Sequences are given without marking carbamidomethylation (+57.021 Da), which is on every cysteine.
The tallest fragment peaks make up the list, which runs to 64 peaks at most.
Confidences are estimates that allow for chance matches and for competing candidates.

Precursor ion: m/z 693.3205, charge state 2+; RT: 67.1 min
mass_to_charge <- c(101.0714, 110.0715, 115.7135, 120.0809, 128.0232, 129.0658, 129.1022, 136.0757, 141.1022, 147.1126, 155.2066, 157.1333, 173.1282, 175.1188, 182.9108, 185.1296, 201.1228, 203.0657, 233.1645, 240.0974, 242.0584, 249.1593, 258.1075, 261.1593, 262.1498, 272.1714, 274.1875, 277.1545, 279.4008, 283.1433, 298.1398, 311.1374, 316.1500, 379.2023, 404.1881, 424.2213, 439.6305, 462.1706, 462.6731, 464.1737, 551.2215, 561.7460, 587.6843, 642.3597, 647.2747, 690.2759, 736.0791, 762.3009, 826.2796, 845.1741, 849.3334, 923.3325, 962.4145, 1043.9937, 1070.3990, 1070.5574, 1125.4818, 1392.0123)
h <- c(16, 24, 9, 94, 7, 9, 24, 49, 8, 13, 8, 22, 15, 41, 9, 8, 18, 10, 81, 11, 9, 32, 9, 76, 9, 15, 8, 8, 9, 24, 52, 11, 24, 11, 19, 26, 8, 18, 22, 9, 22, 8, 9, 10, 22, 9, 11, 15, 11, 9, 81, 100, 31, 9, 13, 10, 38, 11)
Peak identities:
175.1188: y1 +R
404.1881: y3 +ND
647.2747: y5 +QD
762.3009: y6 +D
849.3334: y7 +S
962.4145: y8 +I
1125.4818: y9 +Y
261.1593: b2 +IF
424.2213: b3 +Y
233.1645: a2
173.1282: int(IS-CO)
201.1228: int(IS)
203.0657: int(SD)
249.1593: int(YI-CO)
277.1545: int(YI)
283.1433: int(FY-CO)
298.1398: int(ISD-H2O)
311.1374: int(FY)
316.1500: int(ISD)
101.0714: immonium Q
120.0809: immonium F
136.0757: immonium Y
Call: IFYISDQDNDR (99%)
PTMs: none | Share of listed intensity explained: 61% | Bonds covered: 7 of 10 | Protein: Mitochondrial Rho GTPase (RHOT2, E6ZGX3) | Position in protein: 192-202 | Precursor neutral mass: 1384.626 Da

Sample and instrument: Sample source (organism): Dicentrarchus labrax. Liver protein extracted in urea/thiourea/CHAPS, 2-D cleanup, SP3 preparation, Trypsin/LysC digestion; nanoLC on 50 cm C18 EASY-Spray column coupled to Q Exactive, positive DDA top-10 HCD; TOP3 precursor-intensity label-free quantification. Experimental condition: material: liver; time: 85 days of feeding. Cleavage enzyme: trypsin. The peptides were measured on Q Exactive.